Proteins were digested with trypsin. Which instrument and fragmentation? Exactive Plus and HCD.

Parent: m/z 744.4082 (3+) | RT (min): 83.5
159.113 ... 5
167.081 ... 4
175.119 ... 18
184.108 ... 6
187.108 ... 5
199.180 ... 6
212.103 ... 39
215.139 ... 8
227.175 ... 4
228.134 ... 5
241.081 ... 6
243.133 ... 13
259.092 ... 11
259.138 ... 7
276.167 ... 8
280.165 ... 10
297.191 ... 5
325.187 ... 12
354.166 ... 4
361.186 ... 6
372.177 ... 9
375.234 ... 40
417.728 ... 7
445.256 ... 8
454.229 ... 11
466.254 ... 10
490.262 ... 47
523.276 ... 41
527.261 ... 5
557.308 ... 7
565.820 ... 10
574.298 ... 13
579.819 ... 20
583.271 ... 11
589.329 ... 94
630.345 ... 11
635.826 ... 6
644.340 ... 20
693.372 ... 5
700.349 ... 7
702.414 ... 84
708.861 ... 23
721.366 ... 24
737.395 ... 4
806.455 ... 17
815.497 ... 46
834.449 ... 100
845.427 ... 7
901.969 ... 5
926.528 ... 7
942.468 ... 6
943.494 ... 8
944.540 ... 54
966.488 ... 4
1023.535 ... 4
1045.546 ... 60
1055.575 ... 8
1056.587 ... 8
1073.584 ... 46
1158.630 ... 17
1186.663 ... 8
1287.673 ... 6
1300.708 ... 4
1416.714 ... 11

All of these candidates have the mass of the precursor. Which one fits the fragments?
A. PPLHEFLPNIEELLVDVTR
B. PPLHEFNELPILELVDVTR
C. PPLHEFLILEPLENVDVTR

(A)
Matched b and y ions: 26 for A, 13 for B and 11 for C.

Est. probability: 0.99
Interpreted peaks: 175.119 y1, 276.167 y2, 375.234 y3, 490.262 y4, 589.329 y5, 702.414 y6, 815.497 y7, 944.540 y8, 1073.584 y9, 1186.663 y10, 1300.708 y11, 445.256 b4, 574.298 b5, 721.366 b6, 361.186 b6++, 834.449 b7, 417.728 b7++, 466.254 b8++, 1045.546 b9, 523.276 b9++, 1158.630 b10, 579.819 b10++, 1287.673 b11, 644.340 b11++, 1416.714 b12, 708.861 b12++, 259.138 y2-NH3, 926.528 y8-H2O, 1055.575 y9-H2O, 635.826 b11-NH3++, 700.349 b12-NH3++, 693.372 a6, 806.455 a7, 184.108 int. PN-CO, 199.180 int. LL-CO, 212.103 int. PN, 215.139 int. IE-CO, 227.175 int. LL, 228.134 int. NI, 241.081 int. EE-H2O, 243.133 int. IE, 259.092 int. EE, 325.187 int. LPN, 354.166 int. IEE-H2O, 372.177 int. IEE, 454.229 int. PNIE, 527.261 int. LHEF, 583.271 int. PNIEE, 737.395 int. PLHEFL, 1056.587 y9-H2O 13C